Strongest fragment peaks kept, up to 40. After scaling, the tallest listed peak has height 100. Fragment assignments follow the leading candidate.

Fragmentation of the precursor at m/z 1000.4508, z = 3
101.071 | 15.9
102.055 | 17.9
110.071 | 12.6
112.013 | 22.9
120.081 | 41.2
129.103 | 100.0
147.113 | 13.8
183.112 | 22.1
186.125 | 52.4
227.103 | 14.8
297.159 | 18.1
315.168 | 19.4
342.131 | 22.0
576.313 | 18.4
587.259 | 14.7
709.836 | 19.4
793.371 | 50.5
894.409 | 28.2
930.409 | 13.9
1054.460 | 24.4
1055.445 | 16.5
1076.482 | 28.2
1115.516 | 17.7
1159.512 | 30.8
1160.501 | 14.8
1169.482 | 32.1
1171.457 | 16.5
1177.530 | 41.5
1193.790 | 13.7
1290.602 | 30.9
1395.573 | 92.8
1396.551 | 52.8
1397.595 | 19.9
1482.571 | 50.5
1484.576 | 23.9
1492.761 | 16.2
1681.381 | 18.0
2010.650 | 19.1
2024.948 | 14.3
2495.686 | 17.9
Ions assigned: y1 147.113, y5 576.313, y7 793.371, y8 894.409, y9 1054.460, y10 1169.482, y12 1395.573, b2 186.125, b3 315.168, b9 1076.482, b10 1177.530, b11 1290.602, b12²⁺ 709.836, y1-H2O 129.103, b3-H2O 297.159, b10-H2O 1159.512, b10-NH3 1160.501, int(PE) 227.103, int(PED) 342.131, immonium Q 101.071, immonium E 102.055, immonium H 110.071, immonium F 120.081
Peptide call: GKEFENSHFTIQVSPEDC(+57.02)TGC(+57.02)GLC(+57.02)VK, high
Error: +1.5 ppm; Intensity explained: 67%; Backbone bonds with an ion: 13 of 25; Order taken from the database: G1-K2, F4-F9, V13-S14, P15-E16, G20-C21, G22-V25

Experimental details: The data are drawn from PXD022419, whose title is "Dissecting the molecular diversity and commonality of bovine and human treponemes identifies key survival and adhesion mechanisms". Experimental condition: organism: Treponema pedis; material: cell pellet. Proteolysis was carried out with trypsin. Note that the instrument was Q Exactive.